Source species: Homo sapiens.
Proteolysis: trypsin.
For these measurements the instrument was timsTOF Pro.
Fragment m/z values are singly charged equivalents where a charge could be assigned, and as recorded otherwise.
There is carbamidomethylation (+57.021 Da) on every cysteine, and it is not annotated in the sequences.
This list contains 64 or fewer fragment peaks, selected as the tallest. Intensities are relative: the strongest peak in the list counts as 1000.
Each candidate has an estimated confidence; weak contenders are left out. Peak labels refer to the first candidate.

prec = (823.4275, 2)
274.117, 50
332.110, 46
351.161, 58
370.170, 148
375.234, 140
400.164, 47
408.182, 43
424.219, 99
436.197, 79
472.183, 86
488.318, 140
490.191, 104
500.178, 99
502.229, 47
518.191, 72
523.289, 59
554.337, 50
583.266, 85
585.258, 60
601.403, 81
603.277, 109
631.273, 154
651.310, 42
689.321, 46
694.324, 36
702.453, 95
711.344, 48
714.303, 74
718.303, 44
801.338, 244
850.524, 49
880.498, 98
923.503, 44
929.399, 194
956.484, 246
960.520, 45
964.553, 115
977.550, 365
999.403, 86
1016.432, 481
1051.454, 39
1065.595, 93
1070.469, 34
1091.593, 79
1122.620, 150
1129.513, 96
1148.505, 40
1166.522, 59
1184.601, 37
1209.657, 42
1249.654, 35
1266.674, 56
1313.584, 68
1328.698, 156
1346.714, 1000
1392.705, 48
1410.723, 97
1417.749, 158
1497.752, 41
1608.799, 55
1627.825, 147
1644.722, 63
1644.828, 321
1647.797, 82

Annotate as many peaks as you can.
370.170: internal PGTN, 424.219: y3, 523.289: y4, 554.337: internal PPFLV, 651.310: b7-H2O, 880.498: y7, 960.520: y8-NH3, 977.550: y8, 1091.593: y9, 1249.654: y11, 1328.698: y12-H2O, 1346.714: y12, 1417.749: y13

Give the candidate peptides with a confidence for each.
DLAPGTNPPFLVYNK
Estimated confidence: highly likely, 90%

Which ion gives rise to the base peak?
The ion at m/z 1346.714 is y12, corresponding to the last 12 residues (PGTNPPFLVYNK), charge 1+.

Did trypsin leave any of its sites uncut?
It has none.

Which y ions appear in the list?
y3, y4, y7, y8, y9, y11, y12 and y13.